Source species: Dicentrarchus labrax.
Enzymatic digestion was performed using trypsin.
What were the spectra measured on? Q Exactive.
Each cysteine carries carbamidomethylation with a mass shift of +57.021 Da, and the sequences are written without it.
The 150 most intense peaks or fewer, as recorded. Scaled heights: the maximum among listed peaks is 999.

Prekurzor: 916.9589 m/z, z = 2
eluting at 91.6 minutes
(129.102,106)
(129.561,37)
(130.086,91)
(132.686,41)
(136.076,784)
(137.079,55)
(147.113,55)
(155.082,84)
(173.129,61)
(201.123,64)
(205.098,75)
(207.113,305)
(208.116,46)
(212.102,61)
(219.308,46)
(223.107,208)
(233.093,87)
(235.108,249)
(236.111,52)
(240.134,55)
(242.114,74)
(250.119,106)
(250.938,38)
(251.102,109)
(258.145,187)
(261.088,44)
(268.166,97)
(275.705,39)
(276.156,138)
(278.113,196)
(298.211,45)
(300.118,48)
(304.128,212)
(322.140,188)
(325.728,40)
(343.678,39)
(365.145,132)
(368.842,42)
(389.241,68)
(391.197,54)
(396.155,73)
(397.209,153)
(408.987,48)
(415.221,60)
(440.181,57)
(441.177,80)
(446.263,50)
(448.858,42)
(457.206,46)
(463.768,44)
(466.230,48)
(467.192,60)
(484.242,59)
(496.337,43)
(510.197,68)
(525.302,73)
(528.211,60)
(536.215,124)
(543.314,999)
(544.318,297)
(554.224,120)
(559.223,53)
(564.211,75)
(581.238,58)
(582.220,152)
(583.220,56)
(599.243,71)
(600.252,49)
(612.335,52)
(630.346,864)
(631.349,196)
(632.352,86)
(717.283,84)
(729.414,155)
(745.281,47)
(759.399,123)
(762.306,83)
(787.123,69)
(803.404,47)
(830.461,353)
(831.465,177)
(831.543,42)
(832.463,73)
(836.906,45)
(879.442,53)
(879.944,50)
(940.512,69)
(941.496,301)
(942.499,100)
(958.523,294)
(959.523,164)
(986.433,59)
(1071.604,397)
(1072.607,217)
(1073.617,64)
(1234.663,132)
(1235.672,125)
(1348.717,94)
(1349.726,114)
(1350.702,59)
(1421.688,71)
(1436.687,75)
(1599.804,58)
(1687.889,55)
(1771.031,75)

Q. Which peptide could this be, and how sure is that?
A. YASYNYLQTVSPGLEK (high, 99%)

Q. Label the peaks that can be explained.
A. [(129.10, "y1-H2O"), (130.09, "y1-NH3"), (136.08, "imm Y"), (137.08, "imm Y iso1"), (147.11, "y1"), (155.08, "int PG"), (173.13, "int TV-CO"), (201.12, "int TV"), (207.11, "a2"), (208.12, "a2 iso1"), (223.11, "int SY-CO"), (233.09, "int SY-H2O"), (235.11, "b2"), (236.11, "b2 iso1"), (242.11, "int SPG"), (250.12, "int YN-CO"), (251.10, "int SY"), (258.15, "y2-H2O"), (268.17, "int PGL"), (276.16, "y2"), (278.11, "int YN"), (304.13, "b3-H2O"), (322.14, "b3"), (365.15, "int SYN"), (389.24, "y3"), (391.20, "int NYL"), (397.21, "int PGLE"), (441.18, "int YNY"), (446.26, "y4"), (467.19, "b4-H2O"), (525.30, "y5-H2O"), (528.21, "int SYNY"), (543.31, "y5"), (544.32, "y5 iso1"), (581.24, "b5-H2O"), (582.22, "b5-NH3"), (583.22, "b5-NH3 iso1"), (599.24, "b5"), (600.25, "b5 iso1"), (612.34, "y6-H2O"), (630.35, "y6"), (631.35, "y6 iso1"), (632.35, "y6 iso2"), (729.41, "y7"), (745.28, "b6-NH3"), (762.31, "b6"), (830.46, "y8"), (831.47, "y8 iso1"), (832.46, "y8 iso2"), (940.51, "y9-H2O"), (941.50, "y9-NH3"), (942.50, "y9-NH3 iso1"), (958.52, "y9"), (959.52, "y9 iso1"), (986.43, "b8-NH3"), (1071.60, "y10"), (1072.61, "y10 iso1"), (1073.62, "y10 iso2"), (1234.66, "y11"), (1235.67, "y11 iso1"), (1348.72, "y12"), (1349.73, "y12 iso1")]